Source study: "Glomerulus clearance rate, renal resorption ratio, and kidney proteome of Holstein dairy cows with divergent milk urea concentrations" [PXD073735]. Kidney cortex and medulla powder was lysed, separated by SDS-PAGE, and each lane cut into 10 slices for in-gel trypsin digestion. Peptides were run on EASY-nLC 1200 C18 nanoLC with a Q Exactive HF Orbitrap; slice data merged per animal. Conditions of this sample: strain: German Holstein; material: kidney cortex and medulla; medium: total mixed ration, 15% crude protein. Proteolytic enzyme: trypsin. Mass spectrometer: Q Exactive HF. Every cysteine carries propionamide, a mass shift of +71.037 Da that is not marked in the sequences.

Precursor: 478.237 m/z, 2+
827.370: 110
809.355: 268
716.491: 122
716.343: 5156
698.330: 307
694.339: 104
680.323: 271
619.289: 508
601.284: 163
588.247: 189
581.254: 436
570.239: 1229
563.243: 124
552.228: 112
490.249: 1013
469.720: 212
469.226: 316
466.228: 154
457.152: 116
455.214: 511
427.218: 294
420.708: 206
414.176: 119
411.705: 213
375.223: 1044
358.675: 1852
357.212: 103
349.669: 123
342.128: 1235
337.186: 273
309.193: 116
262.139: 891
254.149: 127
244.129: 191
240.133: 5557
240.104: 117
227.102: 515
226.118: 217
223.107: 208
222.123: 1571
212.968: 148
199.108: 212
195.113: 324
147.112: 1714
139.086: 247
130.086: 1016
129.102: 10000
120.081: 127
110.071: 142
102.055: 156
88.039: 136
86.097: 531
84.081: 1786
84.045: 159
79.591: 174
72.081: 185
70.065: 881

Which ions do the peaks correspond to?
mz,ion
147.112,y1 +K
262.139,y2 +N[+0.9840]
375.223,y3 +L
827.370,y7
581.254,b5
694.339,b6 +L
129.102,y1-H2O
130.086,y1-NH3
244.129,y2-H2O
357.212,y3-H2O
199.108,b2-NH3
563.243,b5-H2O
469.720,precursor-NH3^2
84.081,Imm-K-NH3
86.097,Imm-L/I
88.039,Imm-D

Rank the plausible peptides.
KSDYSLN[+0.9840]K
Estimated confidence: high

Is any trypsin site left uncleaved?
The count is 1, after K1.

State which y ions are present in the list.
y1, y2, y3 and y7.